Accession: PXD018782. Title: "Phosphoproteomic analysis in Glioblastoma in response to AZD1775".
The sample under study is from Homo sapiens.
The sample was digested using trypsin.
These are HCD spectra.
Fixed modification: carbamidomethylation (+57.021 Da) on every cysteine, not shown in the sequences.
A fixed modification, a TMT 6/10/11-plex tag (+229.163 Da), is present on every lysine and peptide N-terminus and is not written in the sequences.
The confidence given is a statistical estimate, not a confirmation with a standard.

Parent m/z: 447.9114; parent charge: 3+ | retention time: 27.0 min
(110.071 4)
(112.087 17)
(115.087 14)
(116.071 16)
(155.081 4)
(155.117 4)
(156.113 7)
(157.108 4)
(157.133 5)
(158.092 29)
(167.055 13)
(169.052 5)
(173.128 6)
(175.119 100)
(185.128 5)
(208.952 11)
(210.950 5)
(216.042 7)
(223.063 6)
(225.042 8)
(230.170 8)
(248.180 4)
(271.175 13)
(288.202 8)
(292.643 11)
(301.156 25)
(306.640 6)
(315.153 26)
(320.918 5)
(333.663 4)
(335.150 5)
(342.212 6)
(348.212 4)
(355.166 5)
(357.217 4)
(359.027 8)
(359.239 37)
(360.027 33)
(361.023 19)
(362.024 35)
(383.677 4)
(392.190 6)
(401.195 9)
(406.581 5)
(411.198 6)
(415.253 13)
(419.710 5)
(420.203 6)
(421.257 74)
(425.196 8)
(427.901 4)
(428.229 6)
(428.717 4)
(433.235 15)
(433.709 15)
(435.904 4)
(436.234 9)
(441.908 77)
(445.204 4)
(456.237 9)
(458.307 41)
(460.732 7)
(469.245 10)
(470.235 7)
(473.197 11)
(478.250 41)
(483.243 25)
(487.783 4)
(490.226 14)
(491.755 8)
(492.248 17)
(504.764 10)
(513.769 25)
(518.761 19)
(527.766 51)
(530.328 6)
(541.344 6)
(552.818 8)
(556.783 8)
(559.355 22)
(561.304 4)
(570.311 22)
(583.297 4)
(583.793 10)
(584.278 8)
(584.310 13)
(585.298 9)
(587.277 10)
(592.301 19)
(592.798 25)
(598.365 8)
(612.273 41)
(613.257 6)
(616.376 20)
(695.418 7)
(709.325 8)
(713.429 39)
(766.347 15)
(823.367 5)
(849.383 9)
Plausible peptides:
1. Y(ph)RPGTVALR: very strong, 99%
PTMs: phosphorylation on Y1
Theoretical neutral mass: 1340.7169 Da
Precursor mass error: -3.4 ppm
Intensity explained: 52%
Peak labels: y(1) 175.12; y(2) 288.20; y(3) 359.24; y(4) 458.31; y(5) 559.36; y(6) 616.38; y(7) 713.43; y(7) 2+ 357.22; b(1) 473.20; b(2) 2+ 315.15; b(4) 2+ 392.19; b(6) 2+ 492.25; b(7) 2+ 527.77; b(8) 2+ 584.31; y(1)-H2O 157.11; y(1)-NH3 158.09; y(2)-NH3 271.18; y(3)-NH3 342.21; y(5)-H2O 541.34; y(6)-H2O 598.37; y(7)-H2O 695.42; y(7)-H2O 2+ 348.21; b(2)-NH3 612.27; b(2)-NH3 2+ 306.64; b(3)-NH3 709.33; b(3)-NH3 2+ 355.17; b(4)-NH3 766.35; b(4)-NH3 2+ 383.68; b(5)-H2O 2+ 433.71; b(6)-H2O 2+ 483.24; b(7)-H2O 2+ 518.76; a(1) 445.20; p-H3PO4 3+ 415.25; p-H2O 3+ 441.91; int. PG 155.08; int. AL-CO 157.13; int. AL 185.13; immonium R-NH3 112.09; immonium Y(ph) 216.04; whole tag 230.17